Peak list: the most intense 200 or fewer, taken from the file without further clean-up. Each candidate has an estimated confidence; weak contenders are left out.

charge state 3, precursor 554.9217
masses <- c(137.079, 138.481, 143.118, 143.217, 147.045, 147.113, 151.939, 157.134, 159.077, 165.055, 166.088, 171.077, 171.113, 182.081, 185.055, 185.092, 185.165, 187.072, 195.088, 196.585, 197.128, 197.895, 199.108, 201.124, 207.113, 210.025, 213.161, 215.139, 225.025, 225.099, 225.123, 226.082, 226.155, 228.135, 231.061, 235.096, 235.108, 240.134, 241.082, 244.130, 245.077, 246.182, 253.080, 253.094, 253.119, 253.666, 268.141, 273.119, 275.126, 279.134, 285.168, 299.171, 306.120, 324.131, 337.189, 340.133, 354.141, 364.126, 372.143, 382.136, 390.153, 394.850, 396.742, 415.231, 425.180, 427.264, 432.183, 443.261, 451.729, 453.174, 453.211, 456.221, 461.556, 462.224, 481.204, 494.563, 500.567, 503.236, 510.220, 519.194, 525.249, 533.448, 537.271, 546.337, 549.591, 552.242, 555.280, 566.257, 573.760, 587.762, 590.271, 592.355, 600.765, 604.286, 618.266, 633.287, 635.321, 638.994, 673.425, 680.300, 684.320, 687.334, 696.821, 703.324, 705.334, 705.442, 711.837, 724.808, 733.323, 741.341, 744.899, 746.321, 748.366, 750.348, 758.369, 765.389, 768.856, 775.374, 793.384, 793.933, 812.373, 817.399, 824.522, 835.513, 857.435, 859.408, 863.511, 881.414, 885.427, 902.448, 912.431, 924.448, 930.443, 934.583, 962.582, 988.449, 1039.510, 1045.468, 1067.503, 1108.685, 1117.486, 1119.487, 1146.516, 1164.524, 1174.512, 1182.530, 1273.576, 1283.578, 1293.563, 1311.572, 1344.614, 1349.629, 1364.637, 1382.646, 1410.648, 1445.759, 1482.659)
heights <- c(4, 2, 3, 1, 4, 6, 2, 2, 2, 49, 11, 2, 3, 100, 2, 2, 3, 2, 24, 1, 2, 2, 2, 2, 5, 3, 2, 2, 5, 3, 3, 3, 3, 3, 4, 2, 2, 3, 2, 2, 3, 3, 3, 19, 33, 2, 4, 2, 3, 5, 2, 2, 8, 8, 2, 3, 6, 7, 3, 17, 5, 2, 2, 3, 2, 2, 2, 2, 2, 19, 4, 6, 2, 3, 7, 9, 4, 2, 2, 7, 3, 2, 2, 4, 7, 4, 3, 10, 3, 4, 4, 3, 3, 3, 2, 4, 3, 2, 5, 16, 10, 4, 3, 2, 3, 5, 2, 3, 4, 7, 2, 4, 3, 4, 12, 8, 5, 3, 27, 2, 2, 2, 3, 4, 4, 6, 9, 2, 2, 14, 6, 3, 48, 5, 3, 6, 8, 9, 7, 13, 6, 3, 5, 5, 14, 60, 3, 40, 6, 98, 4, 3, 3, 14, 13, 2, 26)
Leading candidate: HGEEINLHHDEVAY - 0.99
Error: -0.1 ppm
Bond coverage: 12 of 13
Species: Caenorhabditis elegans
Precursor neutral mass: 1661.743 Da
Residues whose order the peaks leave open: H1-G2
Ions assigned: 143.118 int(VA-CO), 159.077 int(GE-CO), 171.113 int(VA), 182.081 y1, 187.072 int(GE), 195.088 b2, 225.099 int(HD-CO), 228.135 int(IN), 235.108 y2-H2O, 245.077 int(DE), 253.094 int(HD), 253.119 y2, 275.126 int(HH), 306.120 b3-H2O, 324.131 b3, 364.126 int(HDE-H2O), 382.136 int(HDE), 390.153 int(HHD), 425.180 a4, 453.174 b4, 481.204 int(HDEV), 503.236 int(LHHD), 519.194 int(HHDE), 525.249 b9-H2O(2+), 566.257 b5, 680.300 b6, 696.821 b12-H2O(2+), 741.341 b13(2+), 765.389 a7, 775.374 b7-H2O, 793.384 b7, 902.448 a8, 912.431 b8-H2O, 930.443 b8, 1039.510 a9, 1067.503 b9, 1164.524 b10-H2O, 1182.530 b10, 1283.578 a11, 1293.563 b11-H2O, 1311.572 b11, 1382.646 a12, 1410.648 b12

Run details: Biological source: Caenorhabditis elegans. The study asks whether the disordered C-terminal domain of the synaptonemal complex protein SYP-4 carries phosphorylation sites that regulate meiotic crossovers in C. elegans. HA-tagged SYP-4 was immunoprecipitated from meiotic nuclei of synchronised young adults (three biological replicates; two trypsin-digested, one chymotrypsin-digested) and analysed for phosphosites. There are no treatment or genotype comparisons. Recorded for this sample: strain: syp-4::ha(ie29); gfp::cosa-1(meIs8); genotype: HA-tagged SYP-4, GFP-tagged COSA-1; material: meiotic nuclei from germline; time: young adult (48 hours after L1); medium: peptone-enriched nematode growth medium with E. coli OP50; treatment: bait: anti-HA antibody (SYP-4::HA); extract: anti-HA immunoprecipitation, in-gel digestion. Protease: chymotrypsin.